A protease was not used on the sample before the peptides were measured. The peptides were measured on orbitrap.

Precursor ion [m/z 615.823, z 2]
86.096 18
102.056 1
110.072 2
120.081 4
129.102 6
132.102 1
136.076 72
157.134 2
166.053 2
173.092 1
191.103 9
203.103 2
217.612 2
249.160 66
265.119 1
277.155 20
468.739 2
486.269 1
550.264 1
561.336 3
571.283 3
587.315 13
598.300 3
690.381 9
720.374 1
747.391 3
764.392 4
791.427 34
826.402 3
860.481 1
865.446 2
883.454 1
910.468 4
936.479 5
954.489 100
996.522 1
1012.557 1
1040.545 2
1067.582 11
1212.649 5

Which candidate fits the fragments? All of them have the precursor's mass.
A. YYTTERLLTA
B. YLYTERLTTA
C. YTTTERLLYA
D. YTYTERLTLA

B.

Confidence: confident
Explained peaks: imm(L/I) 86.096, imm(E) 102.056, imm(Y) 136.076, y2-18 173.092, y2 191.103, int(TT) 203.103, a2 249.160, int(YT) 265.119, b2 277.155, y8-18^2 468.739, int(YTER) 550.264, y5 561.336, y6 690.381, y7 791.427, b6 826.402, y8-18 936.479, y8 954.489, b8 1040.545, y9 1067.582